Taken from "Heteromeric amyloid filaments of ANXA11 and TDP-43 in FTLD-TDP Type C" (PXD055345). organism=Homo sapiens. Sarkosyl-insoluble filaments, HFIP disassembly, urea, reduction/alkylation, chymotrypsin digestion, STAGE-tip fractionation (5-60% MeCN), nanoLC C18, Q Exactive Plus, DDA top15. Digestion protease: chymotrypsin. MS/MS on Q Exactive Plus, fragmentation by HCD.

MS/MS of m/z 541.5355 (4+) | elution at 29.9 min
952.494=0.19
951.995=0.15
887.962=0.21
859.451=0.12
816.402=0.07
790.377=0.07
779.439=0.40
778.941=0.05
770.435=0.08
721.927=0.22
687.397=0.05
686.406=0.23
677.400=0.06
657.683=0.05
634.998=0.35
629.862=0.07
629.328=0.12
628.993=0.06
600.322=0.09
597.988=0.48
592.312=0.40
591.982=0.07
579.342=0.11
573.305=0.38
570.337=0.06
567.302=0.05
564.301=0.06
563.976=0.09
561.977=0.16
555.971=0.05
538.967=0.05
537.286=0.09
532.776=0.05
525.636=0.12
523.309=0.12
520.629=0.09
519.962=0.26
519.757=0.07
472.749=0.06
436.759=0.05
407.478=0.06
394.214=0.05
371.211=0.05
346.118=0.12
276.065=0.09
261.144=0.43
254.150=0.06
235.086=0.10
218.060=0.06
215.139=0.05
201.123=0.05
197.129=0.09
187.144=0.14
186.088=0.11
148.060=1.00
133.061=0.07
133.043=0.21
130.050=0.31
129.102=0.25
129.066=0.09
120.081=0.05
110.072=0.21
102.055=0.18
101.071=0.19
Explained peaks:
| m/z | ion |
|---|---|
| 148.06 | y1 +E |
| 261.14 | y2 +L |
| 600.32 | b6 |
| 579.34 | b11 2+ |
| 629.86 | b12 2+ +T |
| 686.41 | b13 2+ +I |
| 721.93 | b14 2+ +A |
| 779.44 | b15 2+ +D |
| 519.96 | b15 3+ |
| 859.45 | b16 2+ +C(cam) |
| 573.31 | b16 3+ |
| 887.96 | b17 2+ +G |
| 592.31 | b17 3+ |
| 952.00 | b18 2+ +Q |
| 635.00 | b18 3+ |
| 130.05 | y1-H2O |
| 570.34 | b11-H2O 2+ |
| 677.40 | b13-H2O 2+ |
| 770.44 | b15-H2O 2+ |
| 186.09 | int GQ |
| 187.14 | int IT-CO |
| 197.13 | int IT-H2O |
| 215.14 | int IT |
| 218.06 | int C(cam)G |
| 276.07 | int DC(cam) |
| 346.12 | int C(cam)GQ |
| 101.07 | immonium Q |
| 102.06 | immonium E |
| 133.04 | immonium C(cam) |
| 952.49 | b18 2+ isotope |
Ranked matches:
* GSRNGKTSKKITIADC(cam)GQLE 99%
Modifications: carbamidomethylation on C16 | Monoisotopic mass: 2162.1114 Da | Error: +0.7 ppm | Intensity explained: 67% | Bonds covered: 10 of 19 | Protein: Peptidyl-prolyl cis-trans isomerase A (PPIA, P62937) | Organism: Homo sapiens